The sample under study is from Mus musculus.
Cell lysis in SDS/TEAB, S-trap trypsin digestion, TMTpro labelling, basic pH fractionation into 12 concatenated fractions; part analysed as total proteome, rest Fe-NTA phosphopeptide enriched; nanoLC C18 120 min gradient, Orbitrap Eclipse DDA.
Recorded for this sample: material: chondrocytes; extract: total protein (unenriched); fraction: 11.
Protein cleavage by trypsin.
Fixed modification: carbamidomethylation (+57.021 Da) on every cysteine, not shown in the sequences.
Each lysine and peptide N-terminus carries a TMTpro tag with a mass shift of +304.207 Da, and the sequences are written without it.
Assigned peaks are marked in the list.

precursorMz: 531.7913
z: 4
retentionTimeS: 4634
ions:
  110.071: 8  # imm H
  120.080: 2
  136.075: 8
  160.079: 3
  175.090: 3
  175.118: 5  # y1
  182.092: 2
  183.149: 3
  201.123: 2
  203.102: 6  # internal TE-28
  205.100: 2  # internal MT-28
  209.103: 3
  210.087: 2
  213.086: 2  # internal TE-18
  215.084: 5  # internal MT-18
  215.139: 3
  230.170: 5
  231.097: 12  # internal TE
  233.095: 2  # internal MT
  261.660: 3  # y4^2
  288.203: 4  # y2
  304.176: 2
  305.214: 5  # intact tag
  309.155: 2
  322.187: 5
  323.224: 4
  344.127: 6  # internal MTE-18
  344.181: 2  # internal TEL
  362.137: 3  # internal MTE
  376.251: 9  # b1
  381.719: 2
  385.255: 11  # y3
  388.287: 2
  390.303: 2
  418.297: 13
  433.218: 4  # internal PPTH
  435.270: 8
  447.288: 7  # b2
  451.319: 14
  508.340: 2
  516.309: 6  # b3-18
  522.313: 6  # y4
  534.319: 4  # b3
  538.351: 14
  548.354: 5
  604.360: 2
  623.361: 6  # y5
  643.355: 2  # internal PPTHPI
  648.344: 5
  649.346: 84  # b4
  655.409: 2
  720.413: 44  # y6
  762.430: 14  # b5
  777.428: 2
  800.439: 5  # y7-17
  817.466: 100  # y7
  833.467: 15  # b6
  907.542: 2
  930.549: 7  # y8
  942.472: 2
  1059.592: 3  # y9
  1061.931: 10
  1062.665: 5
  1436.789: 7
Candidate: AASDIAMTELPPTHPIR, probability 99%
Modified residues: only the fixed ones; Formula: C87[13C]7H155N23[15N]2O28S; Intensity explained: 72%; Bonds covered: 15 of 16; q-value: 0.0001; Measured neutral mass: 2123.136 Da; Residues the ladder does not order: M7-T8